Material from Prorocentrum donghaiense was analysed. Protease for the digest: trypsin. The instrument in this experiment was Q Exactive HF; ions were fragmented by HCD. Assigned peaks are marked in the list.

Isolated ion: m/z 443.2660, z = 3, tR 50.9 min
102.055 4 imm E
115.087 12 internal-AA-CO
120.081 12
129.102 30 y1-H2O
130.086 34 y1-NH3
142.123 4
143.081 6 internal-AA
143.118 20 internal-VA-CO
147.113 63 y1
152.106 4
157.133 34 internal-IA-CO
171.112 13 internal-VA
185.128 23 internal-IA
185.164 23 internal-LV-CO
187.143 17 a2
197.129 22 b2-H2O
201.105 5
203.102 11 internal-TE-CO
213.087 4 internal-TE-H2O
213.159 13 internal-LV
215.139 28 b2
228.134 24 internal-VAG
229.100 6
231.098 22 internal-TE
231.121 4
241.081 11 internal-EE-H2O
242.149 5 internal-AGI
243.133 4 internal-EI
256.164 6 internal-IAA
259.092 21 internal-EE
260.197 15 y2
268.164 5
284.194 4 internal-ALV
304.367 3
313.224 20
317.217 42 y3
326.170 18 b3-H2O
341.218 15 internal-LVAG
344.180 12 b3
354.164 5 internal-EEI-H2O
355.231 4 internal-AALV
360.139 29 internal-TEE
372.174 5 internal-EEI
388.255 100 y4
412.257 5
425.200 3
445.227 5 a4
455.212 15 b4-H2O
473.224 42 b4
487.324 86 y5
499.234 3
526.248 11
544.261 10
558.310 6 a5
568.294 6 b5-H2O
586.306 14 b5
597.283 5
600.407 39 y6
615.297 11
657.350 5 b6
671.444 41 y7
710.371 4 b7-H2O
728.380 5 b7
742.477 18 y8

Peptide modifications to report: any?
No, nothing to report.

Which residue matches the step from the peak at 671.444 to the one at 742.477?
Peak-to-peak difference 71.033; matches alanine (A), residue mass 71.037.

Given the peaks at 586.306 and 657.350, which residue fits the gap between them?
Peak-to-peak difference 71.044; matches alanine (A), residue mass 71.037.

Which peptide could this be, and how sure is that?
LTEEIAALVAGIK - firm

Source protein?
Uncharacterized protein (PCOR1329_LOCUS11266, A0ABN9QEU9, Prorocentrum cordatum), residues 83 to 95.